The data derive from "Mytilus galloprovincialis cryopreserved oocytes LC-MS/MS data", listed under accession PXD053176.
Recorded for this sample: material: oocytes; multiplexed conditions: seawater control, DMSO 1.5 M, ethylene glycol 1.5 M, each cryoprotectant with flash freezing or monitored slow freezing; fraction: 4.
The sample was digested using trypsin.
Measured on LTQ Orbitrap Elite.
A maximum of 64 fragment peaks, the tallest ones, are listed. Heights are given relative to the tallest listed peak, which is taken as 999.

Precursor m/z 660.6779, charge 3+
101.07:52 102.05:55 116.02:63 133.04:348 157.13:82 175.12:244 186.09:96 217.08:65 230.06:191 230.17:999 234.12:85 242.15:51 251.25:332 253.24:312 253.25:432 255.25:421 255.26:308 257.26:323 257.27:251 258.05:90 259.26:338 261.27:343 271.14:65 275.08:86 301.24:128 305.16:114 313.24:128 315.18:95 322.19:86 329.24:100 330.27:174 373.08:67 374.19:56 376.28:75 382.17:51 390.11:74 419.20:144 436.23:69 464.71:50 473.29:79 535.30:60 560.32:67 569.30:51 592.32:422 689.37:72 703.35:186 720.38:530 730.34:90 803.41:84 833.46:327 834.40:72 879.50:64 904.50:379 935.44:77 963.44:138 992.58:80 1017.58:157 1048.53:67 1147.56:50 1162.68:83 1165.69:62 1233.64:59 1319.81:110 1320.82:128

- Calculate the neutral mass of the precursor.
  Neutral mass: 1979.012 Da; formula: (m/z − 1.00728) × 3.

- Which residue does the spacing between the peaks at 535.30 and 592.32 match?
  The interval measures 57.02 and matches glycine (G), residue mass 57.02.

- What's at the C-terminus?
  R, that is, arginine.

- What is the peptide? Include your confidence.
  C[Carbamidomethyl]NDK[TMT6plex]SELAIQGVNFR
Probability correct: 0.99
Lower-ranked matches: none in contention

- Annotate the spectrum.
  175.12,y1+
322.19,y2+
436.23,y3+
535.30,y4+
592.32,y5+
720.38,y6+
833.46,y7+
904.50,y8+
1017.58,y9+
275.08,b2+
390.11,b3+
374.19,b4++
834.40,b5+
963.44,b6+
1147.56,b8+
305.16,y2-NH3+
419.20,y3-NH3+
703.35,y6-NH3+
258.05,b2-NH3+
373.08,b3-NH3+
730.34,b4-NH3+
133.04,a1+
935.44,a6+
271.14,int(GVN)
560.32,int(DK[TMT6plex]S)
689.37,int(DK[TMT6plex]SE)
101.07,Imm-Q
102.05,Imm-E
230.17,intact tag

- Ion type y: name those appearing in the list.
  y1, y2, y3, y4, y5, y6, y7, y8 and y9.

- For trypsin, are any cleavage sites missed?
  missed=1; after K4.

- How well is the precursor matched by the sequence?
  The m/z should be 660.6772 in theory, so the error is +1.1 ppm.